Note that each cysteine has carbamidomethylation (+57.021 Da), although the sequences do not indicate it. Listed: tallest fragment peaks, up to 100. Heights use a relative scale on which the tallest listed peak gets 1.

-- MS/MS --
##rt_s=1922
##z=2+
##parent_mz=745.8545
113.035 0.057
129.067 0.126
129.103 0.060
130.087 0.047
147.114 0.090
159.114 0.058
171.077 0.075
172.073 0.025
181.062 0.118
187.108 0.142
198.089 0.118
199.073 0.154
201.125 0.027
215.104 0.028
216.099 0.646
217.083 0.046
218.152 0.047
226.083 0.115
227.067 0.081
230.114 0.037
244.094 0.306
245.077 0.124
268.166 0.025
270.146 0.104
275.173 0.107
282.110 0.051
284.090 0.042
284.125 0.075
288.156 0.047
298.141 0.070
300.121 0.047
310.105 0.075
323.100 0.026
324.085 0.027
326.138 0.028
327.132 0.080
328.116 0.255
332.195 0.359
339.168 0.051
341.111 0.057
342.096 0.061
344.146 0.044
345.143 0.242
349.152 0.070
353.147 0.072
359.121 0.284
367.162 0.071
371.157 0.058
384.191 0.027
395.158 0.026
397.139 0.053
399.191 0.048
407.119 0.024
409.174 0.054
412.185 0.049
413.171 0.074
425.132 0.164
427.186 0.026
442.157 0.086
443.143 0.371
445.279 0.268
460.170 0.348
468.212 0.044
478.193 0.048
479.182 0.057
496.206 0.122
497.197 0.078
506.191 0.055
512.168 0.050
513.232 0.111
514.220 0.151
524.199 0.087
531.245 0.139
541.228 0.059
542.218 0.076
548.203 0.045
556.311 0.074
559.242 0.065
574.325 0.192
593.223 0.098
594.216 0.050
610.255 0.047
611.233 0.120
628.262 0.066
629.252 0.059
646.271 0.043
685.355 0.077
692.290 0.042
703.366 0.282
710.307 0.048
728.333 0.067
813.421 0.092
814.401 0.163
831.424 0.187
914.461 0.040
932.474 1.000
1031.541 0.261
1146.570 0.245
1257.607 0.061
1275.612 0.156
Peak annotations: 147.114 [y1 +K]; 218.152 [y2 +A]; 275.173 [y3 +G]; 332.195 [y4 +G]; 445.279 [y5 +L]; 574.325 [y6 +E]; 703.366 [y7 +E]; 831.424 [y8 +Q]; 932.474 [y9 +T]; 1031.541 [y10 +V]; 1146.570 [y11 +D]; 1275.612 [y12 +E]; 216.099 [b2 +TN]; 345.143 [b3 +E]; 460.170 [b4 +D]; 559.242 [b5 +V]; 129.103 [y1-18]; 130.087 [y1-17]; 201.125 [y2-17]; 556.311 [y6-18]; 685.355 [y7-18]; 813.421 [y8-18]; 814.401 [y8-17]; 914.461 [y9-18]; 1257.607 [y12-18]; 198.089 [b2-18]; 199.073 [b2-17]; 327.132 [b3-18]; 328.116 [b3-17]; 442.157 [b4-18]; 443.143 [b4-17]; 541.228 [b5-18]; 542.218 [b5-17]; 531.245 [a5]; 129.067 [int(GA)]; 187.108 [int(DV-28)]; 215.104 [int(DV)]; 217.083 [int(ED-28)]; 226.083 [int(NE-18)]; 227.067 [int(ED-18)]; 230.114 [int(TQ)]; 244.094 [int(NE)]; 245.077 [int(ED)]; 326.138 [int(EDV-18)]; 341.111 [int(NED-18)]; 344.146 [int(EDV)]; 359.121 [int(NED)]
Possible sequences: {"TNEDVTQEELGGAK": "99%"}
Modifications: none
Molecular formula: C60H99N17O27
Monoisotopic mass: 1489.6896 Da
Mass error: +3.2 ppm
Intensity explained: 70%
Backbone bonds with an ion: 12 of 13
Source protein: Propionyl-CoA carboxylase beta chain, mitochondrial (PCCB, P05166)
Position in protein: 235-248
Taxon: Homo sapiens
Stretches of unproven order: T1-N2

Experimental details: Organism of origin: Homo sapiens. Method used for fragmentation: HCD.